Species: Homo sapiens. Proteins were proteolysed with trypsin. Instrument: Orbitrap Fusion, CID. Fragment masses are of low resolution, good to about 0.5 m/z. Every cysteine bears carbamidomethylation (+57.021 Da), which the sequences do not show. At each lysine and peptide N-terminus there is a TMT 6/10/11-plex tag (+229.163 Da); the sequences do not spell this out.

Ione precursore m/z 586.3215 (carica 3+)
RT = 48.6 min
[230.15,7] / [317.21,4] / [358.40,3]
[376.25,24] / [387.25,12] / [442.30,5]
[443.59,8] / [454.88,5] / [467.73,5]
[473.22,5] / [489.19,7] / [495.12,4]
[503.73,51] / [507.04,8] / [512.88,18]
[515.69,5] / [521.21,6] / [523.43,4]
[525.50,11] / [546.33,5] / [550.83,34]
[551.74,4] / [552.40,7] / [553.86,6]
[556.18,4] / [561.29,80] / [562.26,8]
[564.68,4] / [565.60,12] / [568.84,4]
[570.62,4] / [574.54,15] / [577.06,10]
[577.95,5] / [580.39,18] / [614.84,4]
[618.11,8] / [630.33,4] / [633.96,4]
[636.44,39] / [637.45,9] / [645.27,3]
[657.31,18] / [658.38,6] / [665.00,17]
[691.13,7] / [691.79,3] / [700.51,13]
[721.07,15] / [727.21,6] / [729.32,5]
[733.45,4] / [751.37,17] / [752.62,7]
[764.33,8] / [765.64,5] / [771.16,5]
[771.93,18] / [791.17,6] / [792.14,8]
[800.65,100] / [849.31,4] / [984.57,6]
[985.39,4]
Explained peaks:
317.21 b1
376.25 y1
503.73 b7^2+
523.43 y2
550.83 y7^2+
561.29 b8^2+
580.39 p-H2O^3+
618.11 b9^2+
636.44 y3
637.45 y3 13C
657.31 b4
658.38 b4 13C
721.07 y10^2+
733.45 y4-H2O
751.37 y4
Top candidate: SPNELVDDLFK, carrying a sodium ion in place of a proton (+21.982 Da) at an undetermined site (prob. 90%)
From protein: NSFL1 cofactor p47 (NSFL1C, Q9UNZ2)
Position in protein: 114-124
Organism: Homo sapiens
Neutral mass: 1755.943 Da